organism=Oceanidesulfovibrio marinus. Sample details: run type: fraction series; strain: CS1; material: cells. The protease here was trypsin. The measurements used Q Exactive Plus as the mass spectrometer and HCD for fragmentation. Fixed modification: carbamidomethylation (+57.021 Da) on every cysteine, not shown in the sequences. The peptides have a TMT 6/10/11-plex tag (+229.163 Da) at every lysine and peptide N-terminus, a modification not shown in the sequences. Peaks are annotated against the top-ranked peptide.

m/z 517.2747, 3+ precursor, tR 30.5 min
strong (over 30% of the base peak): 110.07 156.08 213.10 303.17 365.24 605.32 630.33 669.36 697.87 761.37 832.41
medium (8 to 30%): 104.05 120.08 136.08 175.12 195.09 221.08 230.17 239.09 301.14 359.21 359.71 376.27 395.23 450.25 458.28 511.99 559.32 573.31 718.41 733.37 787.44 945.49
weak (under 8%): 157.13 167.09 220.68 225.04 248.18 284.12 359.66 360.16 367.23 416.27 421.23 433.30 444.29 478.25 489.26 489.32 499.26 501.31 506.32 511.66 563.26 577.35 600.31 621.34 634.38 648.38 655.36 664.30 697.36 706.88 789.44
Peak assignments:
- y1, 175.12
- y5, 563.26
- y6, 664.30
- b1, 359.21
- b2, 458.28
- b3, 559.32
- b5, 787.44
- y5-CH4SO, 499.26
- y6-CH4SO, 600.31
- imm M, 104.05
- whole tag, 230.17
Leading candidate: EVTIDVTGM(ox)SPR (confidence 0.90)
Error: +0.1 ppm
Explained intensity: 12%
Bonds covered: 7 of 11
Species: Oceanidesulfovibrio marinus
Residues whose order the peaks leave open: I4-D5, G8-P11